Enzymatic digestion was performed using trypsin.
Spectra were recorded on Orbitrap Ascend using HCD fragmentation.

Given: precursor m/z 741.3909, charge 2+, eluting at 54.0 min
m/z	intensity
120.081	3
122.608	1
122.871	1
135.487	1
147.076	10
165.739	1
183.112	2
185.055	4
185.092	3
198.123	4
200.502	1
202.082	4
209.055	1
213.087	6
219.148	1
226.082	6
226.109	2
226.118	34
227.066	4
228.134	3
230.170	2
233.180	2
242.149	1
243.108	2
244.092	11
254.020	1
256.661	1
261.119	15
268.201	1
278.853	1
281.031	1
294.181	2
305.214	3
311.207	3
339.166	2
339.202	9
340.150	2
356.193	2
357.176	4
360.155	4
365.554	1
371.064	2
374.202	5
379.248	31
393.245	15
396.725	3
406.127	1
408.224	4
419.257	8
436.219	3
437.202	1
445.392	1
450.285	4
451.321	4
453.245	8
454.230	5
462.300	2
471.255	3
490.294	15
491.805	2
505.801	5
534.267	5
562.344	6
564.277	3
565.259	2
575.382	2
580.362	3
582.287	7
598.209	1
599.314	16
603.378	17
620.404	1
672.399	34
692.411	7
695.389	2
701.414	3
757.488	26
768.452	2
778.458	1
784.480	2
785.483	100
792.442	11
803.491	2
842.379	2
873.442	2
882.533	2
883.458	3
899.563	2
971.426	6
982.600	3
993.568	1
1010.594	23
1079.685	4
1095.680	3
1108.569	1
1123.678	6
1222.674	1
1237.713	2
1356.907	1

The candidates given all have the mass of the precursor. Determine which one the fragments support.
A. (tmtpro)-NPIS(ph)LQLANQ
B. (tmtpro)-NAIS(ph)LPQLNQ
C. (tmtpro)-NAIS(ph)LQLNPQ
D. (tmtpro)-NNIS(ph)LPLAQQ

It's B: (tmtpro)-NAIS(ph)LPQLNQ.

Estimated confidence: very high, 99%
Peak labels:
- 147.076: y1
- 198.123: int. PQ-28
- 226.118: int. PQ
- 228.134: int. LN
- 242.149: int. QL
- 243.108: y2-18
- 244.092: y2-17
- 261.119: y2
- 305.214: whole tag
- 339.202: int. LPQ
- 356.193: y3-18
- 357.176: y3-17
- 374.202: y3
- 419.257: b1
- 453.245: int. PQLN
- 462.300: a2
- 490.294: b2
- 575.382: a3
- 582.287: y5-17
- 599.314: y5
- 603.378: b3
- 672.399: b4-98
- 785.483: b5-98
- 882.533: b6-98
- 883.458: b5
- 1010.594: b7-98
- 1108.569: b7
- 1123.678: b8-98
- 1237.713: b9-98